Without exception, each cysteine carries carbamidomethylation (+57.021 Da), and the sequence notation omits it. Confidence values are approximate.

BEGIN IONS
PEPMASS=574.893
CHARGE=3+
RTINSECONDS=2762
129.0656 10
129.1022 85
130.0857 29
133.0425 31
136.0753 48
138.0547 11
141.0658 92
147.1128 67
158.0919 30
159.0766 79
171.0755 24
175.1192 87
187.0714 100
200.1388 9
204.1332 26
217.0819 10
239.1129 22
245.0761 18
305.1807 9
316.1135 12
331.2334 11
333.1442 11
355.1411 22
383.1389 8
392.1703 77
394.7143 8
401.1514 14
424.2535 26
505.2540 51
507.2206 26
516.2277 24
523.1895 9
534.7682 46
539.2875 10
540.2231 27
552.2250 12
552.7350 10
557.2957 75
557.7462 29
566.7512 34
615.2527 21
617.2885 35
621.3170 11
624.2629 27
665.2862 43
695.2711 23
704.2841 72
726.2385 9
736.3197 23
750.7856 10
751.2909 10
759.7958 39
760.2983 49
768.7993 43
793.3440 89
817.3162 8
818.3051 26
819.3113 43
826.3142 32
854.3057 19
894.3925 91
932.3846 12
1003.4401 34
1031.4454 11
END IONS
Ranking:
#1 ADECDTHTGACLGCR, probability 99%
Modifications: only the fixed ones; From protein: Laminin subunit beta-2 (Lamb2, Q61292); Stretches of unproven order: G13-C14
Labelled peaks:
int GA 129.0656
C(cam) immonium 133.0425
y1-NH3 158.0919
a2 159.0766
y1 175.1192
b2 187.0714
int DT 217.0819
int TH 239.1129
int DE 245.0761
b3 316.1135
y5^2 333.1442
y3 392.1703
y4 505.2540
y9-H2O^2 507.2206
y9^2 516.2277
y10-H2O^2 557.7462
y10^2 566.7512
y11-H2O^2 615.2527
y11^2 624.2629
y5 665.2862
y12-H2O^2 695.2711
y12^2 704.2841
y6 736.3197
y13-H2O^2 759.7958
y13-NH3^2 760.2983
y13^2 768.7993
y7 793.3440
y14-H2O^2 817.3162
y14^2 826.3142
y8 894.3925
y9 1031.4454

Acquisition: The study covers Bos taurus and Mus musculus. Recorded for this sample: material: lung tissue; extract: DCP-Bio1 pull-down of cysteine-sulfenylated proteins. The digestion used trypsin. The experiment used Q Exactive Plus as its mass spectrometer.